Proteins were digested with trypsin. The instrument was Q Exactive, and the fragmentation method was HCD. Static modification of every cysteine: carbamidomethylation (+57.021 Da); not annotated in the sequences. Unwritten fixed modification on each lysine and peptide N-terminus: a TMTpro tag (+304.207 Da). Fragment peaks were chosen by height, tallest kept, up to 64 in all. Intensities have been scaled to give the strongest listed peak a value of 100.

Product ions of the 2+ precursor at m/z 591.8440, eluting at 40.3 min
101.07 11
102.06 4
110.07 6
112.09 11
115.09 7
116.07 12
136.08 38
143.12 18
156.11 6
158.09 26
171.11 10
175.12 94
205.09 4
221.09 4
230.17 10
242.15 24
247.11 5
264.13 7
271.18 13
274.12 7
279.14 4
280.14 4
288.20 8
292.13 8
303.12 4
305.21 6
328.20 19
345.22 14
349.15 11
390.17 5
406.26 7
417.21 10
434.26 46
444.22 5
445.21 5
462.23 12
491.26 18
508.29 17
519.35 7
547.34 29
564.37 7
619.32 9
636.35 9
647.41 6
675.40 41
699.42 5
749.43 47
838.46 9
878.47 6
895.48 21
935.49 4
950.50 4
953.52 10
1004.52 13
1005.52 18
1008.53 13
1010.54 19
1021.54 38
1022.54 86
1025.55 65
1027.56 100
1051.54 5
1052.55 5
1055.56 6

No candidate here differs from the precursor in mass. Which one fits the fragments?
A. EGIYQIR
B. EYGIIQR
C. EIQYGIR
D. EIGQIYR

C; EIQYGIR. b and y ions matched to peaks: 5 for A, 3 for B, 11 for C and 5 for D.

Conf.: near certain
Explained peaks: immonium Q (101.07), immonium E (102.06), immonium R-NH3 (112.09), immonium Y (136.08), int(GI-CO) (143.12), y1-NH3 (158.09), int(GI) (171.11), y1 (175.12), int(YG) (221.09), int(IQ) (242.15), int(QY-CO) (264.13), y2-NH3 (271.18), y2 (288.20), int(QY) (292.13), whole tag (305.21), y3-NH3 (328.20), y3 (345.22), int(QYG) (349.15), a1 (406.26), b1 (434.26), int(IQYG) (462.23), y4-NH3 (491.26), y4 (508.29), a2 (519.35), b2 (547.34), y5-NH3 (619.32), y5 (636.35), a3 (647.41), b3 (675.40), y6 (749.43), b4 (838.46), b5 (895.48)